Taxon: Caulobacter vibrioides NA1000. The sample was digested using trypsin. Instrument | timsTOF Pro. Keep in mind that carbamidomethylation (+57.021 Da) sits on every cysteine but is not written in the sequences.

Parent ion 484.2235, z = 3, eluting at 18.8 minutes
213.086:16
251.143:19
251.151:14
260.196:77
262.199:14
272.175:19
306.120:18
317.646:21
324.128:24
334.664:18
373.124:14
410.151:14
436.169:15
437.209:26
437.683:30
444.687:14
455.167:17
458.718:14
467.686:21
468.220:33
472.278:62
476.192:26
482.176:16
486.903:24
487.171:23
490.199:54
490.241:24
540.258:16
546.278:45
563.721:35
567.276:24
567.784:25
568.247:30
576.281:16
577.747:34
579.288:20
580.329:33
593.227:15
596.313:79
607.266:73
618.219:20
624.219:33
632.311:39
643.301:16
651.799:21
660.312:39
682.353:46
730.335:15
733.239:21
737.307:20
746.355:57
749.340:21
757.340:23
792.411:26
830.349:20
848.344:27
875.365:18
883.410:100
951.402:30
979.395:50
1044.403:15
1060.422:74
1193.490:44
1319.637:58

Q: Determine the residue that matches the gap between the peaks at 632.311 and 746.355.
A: The residue matching the gap of 114.044 is asparagine (N), residue mass 114.043.

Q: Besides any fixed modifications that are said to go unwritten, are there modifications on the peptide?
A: Nope.

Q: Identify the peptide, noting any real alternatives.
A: MGEHLHNCPDLK
Confidence: 0.99

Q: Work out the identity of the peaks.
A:
| m/z | ion |
|---|---|
| 260.196 | y2 |
| 455.167 | b4 |
| 472.278 | y4 |
| 490.199 | b8^2 |
| 490.241 | y8-17^2 |
| 540.258 | a5 |
| 567.276 | y9^2 |
| 568.247 | b5 |
| 632.311 | y5 |
| 651.799 | y11-17^2 |
| 660.312 | y11^2 |
| 746.355 | y6 |
| 883.410 | y7 |
| 979.395 | b8 |
| 1319.637 | y11 |